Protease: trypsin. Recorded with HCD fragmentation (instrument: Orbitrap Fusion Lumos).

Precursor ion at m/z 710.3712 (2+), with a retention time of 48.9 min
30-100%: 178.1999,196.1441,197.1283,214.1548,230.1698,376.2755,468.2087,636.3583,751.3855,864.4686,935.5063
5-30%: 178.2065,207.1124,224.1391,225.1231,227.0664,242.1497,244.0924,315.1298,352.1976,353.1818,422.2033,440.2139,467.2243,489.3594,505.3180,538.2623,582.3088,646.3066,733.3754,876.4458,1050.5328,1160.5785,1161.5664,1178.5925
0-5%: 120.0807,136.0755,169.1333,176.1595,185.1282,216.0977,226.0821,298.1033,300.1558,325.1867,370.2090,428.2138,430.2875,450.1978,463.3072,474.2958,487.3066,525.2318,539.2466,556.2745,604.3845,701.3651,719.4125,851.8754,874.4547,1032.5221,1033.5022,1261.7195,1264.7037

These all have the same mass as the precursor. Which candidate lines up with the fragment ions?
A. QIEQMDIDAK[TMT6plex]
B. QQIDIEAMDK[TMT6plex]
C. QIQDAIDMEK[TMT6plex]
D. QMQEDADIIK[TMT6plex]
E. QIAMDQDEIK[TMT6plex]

C, which is QIQDAIDMEK[TMT6plex]. The counts of b and y ions that match are 3 for A, 5 for B, 11 for C, 2 for D and 4 for E.

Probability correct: 99%
Matched peaks: 751.3855: y4, 636.3583: y3, 376.2755: y1, 864.4686: y5, 230.1698: cleaved tag, 214.1548: a2, 468.2087: b4-NH3, 935.5063: y6, 1050.5328: y7, 505.3180: y2, 1178.5925: y8, 353.1818: b3-NH3, 244.0924: QD internal, 315.1298: QDA internal, 224.1391: b2-H2O, 467.2243: b4-H2O, 1161.5664: y8-NH3, 242.1497: b2, 225.1231: b2-NH3, 352.1976: b3-H2O, 538.2623: b5-H2O, 1160.5785: y8-H2O, 733.3754: y4-H2O, 216.0977: QD-CO internal, 1032.5221: y7-H2O, 1033.5022: y7-NH3, 701.3651: precursor-H2O²⁺, 487.3066: y2-H2O, 428.2138: IQDA internal, 556.2745: b5, 300.1558: DAI internal, 370.2090: b3, 539.2466: b5-NH3, 185.1282: AI internal